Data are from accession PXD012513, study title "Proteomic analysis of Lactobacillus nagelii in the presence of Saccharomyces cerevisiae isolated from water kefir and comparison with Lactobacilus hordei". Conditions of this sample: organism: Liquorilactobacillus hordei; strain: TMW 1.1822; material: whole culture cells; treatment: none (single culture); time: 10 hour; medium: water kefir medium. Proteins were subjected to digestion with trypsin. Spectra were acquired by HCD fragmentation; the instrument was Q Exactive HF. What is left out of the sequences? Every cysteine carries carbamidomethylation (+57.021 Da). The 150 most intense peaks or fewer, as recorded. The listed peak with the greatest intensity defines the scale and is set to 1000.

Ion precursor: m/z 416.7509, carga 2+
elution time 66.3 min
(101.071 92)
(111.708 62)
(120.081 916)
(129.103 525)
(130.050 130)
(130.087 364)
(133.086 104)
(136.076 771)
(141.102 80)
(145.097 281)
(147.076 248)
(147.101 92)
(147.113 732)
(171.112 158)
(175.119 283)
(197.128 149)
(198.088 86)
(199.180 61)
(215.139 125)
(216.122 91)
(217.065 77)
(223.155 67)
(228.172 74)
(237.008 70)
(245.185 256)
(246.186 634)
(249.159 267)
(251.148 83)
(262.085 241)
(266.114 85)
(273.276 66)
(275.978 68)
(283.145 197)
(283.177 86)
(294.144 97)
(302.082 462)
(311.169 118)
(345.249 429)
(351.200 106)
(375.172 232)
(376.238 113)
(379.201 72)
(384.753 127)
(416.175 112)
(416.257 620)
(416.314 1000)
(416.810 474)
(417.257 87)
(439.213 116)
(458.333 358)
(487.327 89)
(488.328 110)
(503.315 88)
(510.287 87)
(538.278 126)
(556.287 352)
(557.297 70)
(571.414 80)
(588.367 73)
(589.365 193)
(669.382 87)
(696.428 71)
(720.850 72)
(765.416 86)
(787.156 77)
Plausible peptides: {"M[+15.9949]NIIVVK": "near certain"}
Modified residues: oxidation on M1 | Molecular formula: C37H69N9O10S | Precursor error: -1.9 ppm | Bond coverage: 4 of 6 | Organism: Liquorilactobacillus hordei
Peak annotations: {"129.103": "y1-H2O", "130.087": "y1-NH3", "147.113": "y1", "198.088": "b2-CH4SO", "228.172": "y2-H2O", "262.085": "b2", "311.169": "b3-CH4SO", "345.249": "y3", "375.172": "b3", "384.753": "parent-CH4SO^2+", "458.333": "y4", "571.414": "y5"}